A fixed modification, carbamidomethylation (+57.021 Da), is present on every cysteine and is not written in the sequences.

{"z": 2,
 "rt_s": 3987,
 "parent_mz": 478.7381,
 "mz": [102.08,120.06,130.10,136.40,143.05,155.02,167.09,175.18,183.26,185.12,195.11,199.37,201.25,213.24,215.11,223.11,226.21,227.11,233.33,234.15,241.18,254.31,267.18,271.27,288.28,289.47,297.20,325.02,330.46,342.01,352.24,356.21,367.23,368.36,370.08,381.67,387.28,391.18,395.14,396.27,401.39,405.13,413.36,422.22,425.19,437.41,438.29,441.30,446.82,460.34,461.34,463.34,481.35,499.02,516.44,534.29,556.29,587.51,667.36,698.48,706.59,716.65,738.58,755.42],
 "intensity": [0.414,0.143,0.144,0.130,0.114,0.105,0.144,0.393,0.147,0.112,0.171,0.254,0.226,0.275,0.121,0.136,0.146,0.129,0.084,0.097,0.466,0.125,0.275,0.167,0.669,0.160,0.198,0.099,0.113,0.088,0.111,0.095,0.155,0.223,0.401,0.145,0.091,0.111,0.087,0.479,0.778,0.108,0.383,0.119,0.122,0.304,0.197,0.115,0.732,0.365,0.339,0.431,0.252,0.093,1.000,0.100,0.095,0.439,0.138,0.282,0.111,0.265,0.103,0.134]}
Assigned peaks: [(175.18, "y1"), (213.24, "a2"), (223.11, "b2-H2O"), (241.18, "b2"), (271.27, "y2-NH3"), (288.28, "y2"), (352.24, "b3-H2O"), (370.08, "b3"), (401.39, "y3"), (441.30, "b4"), (516.44, "y4"), (556.29, "b5"), (587.51, "y5"), (698.48, "y6-H2O")]
Top candidate: (-17.03)-QEEADLLR (99%)
Chemical formula: C40H65N11O16 | Intensity explained: 36% | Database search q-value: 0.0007 | Measured neutral mass: 955.462 Da

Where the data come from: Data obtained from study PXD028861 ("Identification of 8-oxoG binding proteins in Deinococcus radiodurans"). Origin (species): Deinococcus radiodurans R1 = ATCC 13939 = DSM 20539. Conditions of this sample: strain: R1 (ATCC 13939); material: whole-cell lysate; genotype: wild type; treatment: 8-oxoG-modified RNA bait; medium: TGY; time: harvested at OD600 0.8; extract: RNA affinity pull-down eluate. The digest was prepared with trypsin. Fragment ions were generated by HCD. MS2 resolution: low (0.5 m/z tolerance).